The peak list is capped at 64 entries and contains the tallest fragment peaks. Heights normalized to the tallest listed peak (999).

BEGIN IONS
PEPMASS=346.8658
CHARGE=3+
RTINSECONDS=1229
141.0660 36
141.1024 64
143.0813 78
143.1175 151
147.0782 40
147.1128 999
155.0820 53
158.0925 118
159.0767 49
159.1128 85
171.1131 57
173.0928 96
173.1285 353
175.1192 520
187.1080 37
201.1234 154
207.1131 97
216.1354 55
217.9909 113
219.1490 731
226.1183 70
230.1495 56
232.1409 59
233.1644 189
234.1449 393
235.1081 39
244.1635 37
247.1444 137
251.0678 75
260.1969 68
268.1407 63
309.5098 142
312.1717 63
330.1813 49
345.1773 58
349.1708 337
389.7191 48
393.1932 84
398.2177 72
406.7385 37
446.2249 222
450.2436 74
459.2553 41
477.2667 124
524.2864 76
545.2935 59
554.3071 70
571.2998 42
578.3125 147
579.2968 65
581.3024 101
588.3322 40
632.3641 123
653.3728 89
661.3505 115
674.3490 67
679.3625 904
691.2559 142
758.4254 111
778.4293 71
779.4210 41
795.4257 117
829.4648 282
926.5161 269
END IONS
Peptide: IFVTTKN(+0.98)SK (0.99)
Monoisotopic mass: 1037.5757 Da
Explained intensity: 40%
Residues whose order the peaks leave open: I1-F2
Peaks accounted for: 147.1128 (y1+), 216.1354 (y2-H2O+), 233.1644 (a2+), 234.1449 (y2+), 345.1773 (internal TKN(+0.98)), 349.1708 (y3+), 389.7191 (y7++), 446.2249 (internal TTKN(+0.98)), 459.2553 (y4-H2O+), 477.2667 (y4+), 578.3125 (y5+), 661.3505 (y6-H2O+), 679.3625 (y6+), 778.4293 (y7+)

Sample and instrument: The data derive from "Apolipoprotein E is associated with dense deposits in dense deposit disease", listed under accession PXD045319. Species sampled: Homo sapiens. Enzymatic digestion was performed using trypsin.